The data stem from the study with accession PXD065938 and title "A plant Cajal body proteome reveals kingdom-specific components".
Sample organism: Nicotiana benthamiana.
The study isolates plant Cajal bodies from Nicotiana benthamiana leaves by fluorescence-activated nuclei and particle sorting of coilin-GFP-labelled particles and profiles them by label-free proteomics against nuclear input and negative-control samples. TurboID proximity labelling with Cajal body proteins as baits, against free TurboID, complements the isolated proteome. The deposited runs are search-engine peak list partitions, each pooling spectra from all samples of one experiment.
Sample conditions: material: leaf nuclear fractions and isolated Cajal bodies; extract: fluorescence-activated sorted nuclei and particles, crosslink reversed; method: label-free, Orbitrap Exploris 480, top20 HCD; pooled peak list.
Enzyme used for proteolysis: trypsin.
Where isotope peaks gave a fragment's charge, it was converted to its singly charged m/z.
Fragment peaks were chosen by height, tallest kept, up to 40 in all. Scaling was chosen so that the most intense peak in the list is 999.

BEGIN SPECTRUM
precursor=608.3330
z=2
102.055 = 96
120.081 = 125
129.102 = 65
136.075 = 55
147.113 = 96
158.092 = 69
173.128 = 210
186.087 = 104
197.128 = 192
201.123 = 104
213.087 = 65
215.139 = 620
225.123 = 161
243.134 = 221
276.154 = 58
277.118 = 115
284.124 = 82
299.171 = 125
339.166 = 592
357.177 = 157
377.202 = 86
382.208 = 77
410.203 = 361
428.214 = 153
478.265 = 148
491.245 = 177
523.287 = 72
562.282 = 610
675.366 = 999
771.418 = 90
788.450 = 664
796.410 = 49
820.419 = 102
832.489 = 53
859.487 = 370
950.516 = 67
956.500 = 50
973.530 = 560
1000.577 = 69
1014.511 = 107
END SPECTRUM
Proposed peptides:
#1 ELNALLANTEK 0.99
Precursor mass error: +0.6 ppm
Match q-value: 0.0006
Residues whose order the peaks leave open: E1-L2
Annotation:
147.113 → y1 +K
276.154 → y2 +E
377.202 → y3 +T
491.245 → y4 +N
562.282 → y5 +A
675.366 → y6 +L
788.450 → y7 +L
859.487 → y8 +A
973.530 → y9 +N
243.134 → b2 +EL
357.177 → b3 +N
428.214 → b4 +A
129.102 → y1-H2O
771.418 → y7-NH3
956.500 → y9-NH3
478.265 → y9-H2O(2+)
225.123 → b2-H2O
339.166 → b3-H2O
410.203 → b4-H2O
523.287 → b5-H2O
102.055 → a1
215.139 → a2
158.092 → int(NA-CO)
186.087 → int(NA)
299.171 → int(LNA)